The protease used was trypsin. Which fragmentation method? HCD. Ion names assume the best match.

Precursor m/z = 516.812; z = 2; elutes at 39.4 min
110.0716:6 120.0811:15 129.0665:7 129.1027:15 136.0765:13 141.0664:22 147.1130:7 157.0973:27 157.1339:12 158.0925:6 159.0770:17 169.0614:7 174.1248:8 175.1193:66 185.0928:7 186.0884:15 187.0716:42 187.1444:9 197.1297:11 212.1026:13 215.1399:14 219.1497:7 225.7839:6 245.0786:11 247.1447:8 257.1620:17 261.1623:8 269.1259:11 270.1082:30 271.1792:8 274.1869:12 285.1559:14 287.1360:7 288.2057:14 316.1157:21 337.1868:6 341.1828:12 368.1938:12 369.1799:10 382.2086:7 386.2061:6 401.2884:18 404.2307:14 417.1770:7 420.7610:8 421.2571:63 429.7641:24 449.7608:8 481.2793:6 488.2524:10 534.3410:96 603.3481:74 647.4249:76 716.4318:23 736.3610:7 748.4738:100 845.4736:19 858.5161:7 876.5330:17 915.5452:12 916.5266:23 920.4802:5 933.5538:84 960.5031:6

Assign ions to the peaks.
175.1193  y1 +R
274.1869  y2 +V
421.2571  y3 +F
534.3410  y4 +I
647.4249  y5 +I
748.4738  y6 +T
876.5330  y7 +Q
933.5538  y8 +G
157.0973  b2 +VG
285.1559  b3 +Q
386.2061  b4 +T
858.5161  b8
158.0925  y1-NH3
404.2307  y3-NH3
429.7641  y7-H2O++
915.5452  y8-H2O
916.5266  y8-NH3
368.1938  b4-H2O
369.1799  b4-NH3
481.2793  b5-H2O
129.1027  a2
257.1620  a3
186.0884  internal GQ
187.1444  internal TI-CO
197.1297  internal TI-H2O
215.1399  internal TI
219.1497  internal FV-CO
247.1447  internal FV
261.1623  internal IF
269.1259  internal GQT-H2O
287.1360  internal GQT
120.0811  imm F

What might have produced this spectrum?
- VGQTIIFVR	99%

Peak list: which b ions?
b2, b3, b4 and b8.

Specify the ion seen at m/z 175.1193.
It is y1 at m/z 175.1193: the last residue (R), charge 1+.

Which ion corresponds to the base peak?
The peak at m/z 748.4738 is y6: the last 6 residues (TIIFVR), charge 1+.

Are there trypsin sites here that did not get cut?
None were missed.